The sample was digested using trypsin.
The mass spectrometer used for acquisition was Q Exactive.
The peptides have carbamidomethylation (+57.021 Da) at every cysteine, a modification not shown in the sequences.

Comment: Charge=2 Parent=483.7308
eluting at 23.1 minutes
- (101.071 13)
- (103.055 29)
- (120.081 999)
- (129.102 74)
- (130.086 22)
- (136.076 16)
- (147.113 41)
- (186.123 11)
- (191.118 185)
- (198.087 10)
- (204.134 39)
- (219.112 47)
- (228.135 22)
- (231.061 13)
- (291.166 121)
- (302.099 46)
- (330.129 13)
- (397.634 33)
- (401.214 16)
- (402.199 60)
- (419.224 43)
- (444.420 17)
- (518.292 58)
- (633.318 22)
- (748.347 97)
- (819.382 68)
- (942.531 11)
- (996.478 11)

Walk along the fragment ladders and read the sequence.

The precursor ion at m/z 483.7308 carries charge 2+, so its neutral mass is 965.447 Da.

Starting from water plus a proton (19.018), the y series reads from the C-terminus:
y1 147.113: +128.095 = K
y2 204.134: +57.021 = G
y3 291.166: +87.032 = S
y4 419.224: +128.058 = Q
y5 518.292: +99.068 = V
y6 633.318: +115.026 = D
y7 748.347: +115.029 = D
y8 819.382: +71.035 = A
End of the y ladder to MH+: 147.07 = F

Matched to FADDVQSGK, 965.445 Da calc.

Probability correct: 99%
Fragment assignments:
101.071,Imm-Q
120.081,Imm-F
129.102,y1-H2O
130.086,y1-NH3
147.113,y1
186.123,y2-H2O
191.118,a2
204.134,y2
219.112,b2
228.135,internal VQ
231.061,internal DD
291.166,y3
302.099,internal ADD
330.129,internal DDV
401.214,y4-H2O
402.199,y4-NH3
419.224,y4
518.292,y5
633.318,y6
748.347,y7
819.382,y8